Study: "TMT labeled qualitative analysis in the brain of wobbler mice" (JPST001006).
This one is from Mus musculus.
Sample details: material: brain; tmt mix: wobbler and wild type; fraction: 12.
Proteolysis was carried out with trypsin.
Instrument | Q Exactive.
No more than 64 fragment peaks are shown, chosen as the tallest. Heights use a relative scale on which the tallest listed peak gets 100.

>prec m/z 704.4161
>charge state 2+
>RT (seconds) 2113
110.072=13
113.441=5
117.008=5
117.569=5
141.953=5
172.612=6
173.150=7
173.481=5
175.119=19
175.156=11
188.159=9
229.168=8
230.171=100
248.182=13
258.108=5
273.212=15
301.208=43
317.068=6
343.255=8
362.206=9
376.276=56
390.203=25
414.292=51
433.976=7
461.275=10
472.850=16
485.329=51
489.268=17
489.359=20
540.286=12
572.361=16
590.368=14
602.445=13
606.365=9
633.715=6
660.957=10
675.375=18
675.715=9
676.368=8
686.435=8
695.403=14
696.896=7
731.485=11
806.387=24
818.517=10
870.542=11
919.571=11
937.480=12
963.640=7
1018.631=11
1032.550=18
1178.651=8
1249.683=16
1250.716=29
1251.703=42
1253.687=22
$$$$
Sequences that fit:
* (tmt)-C(cam)VTSELLK(tmt)	confident
Chemical formula: C56[13C]8H112N12[15N]2O18S
Monoisotopic mass: 1406.8209 Da
Precursor error: -2.3 ppm
Explained intensity: 38%
Bonds covered: 7 of 7
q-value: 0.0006
From protein: Eukaryotic translation initiation factor 3 subunit G (Eif3g, Q9Z1D1)
Residues: 25-32
Assigned peaks:
- 376.276: y1 +K(tmt)
- 489.359: y2 +L
- 602.445: y3 +L
- 731.485: y4 +E
- 818.517: y5 +S
- 919.571: y6 +T
- 1018.631: y7 +V
- 390.203: b1 +(tmt)-C(cam)
- 489.268: b2 +V
- 806.387: b5 +TSE
- 1032.550: b7 +LL
- 362.206: a1
- 461.275: a2
- 695.403: prec-H2O²⁺
- 230.171: whole tag